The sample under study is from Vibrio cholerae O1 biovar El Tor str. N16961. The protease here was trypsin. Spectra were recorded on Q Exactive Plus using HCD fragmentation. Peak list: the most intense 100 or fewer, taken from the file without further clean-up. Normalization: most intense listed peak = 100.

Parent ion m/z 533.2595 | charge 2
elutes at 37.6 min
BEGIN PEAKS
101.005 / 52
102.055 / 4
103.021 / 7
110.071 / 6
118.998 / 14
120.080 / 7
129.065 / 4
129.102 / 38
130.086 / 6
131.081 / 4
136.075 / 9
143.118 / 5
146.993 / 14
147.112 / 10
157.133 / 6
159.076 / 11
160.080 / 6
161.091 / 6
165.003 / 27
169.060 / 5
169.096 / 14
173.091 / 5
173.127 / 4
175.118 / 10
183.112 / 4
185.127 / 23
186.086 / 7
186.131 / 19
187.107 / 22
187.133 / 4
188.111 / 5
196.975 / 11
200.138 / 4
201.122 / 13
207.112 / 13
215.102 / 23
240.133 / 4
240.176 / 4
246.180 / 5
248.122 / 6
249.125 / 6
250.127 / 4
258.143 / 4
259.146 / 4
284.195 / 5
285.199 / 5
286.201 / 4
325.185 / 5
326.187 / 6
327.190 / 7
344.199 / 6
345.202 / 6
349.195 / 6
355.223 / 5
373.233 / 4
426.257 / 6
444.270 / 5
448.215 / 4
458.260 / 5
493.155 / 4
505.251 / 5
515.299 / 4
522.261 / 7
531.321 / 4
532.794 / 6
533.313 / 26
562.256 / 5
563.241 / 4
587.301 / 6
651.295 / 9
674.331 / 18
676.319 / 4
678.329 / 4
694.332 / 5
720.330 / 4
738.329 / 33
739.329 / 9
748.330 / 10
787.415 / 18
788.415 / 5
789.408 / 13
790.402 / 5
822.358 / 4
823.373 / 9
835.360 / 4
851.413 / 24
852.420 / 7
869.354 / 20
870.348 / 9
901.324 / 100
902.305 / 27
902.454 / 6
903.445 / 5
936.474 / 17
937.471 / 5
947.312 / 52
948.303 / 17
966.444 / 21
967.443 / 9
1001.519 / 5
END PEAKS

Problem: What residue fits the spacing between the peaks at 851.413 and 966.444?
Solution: A residue mass of 115.027, that of aspartate (D), matches the observed gap of 115.031.

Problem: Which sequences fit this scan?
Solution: {"VDLSEM(ox)EVK": "99%"}

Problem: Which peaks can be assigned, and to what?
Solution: y1 147.112, y2 246.180, y4 522.261, y5 651.295, y6 738.329, y7 851.413, y8 966.444, b2 215.102, y1-H2O 129.102, y1-NH3 130.086, y4-CH4SO 458.260, y5-CH4SO 587.301, y6-CH4SO 674.331, y7-CH4SO 787.415, a2 187.107, imm. E 102.055, a2 M+1 188.111, y6 M+1 739.329, y7-CH4SO M+1 788.415, y7 M+1 852.420, y8 M+1 967.443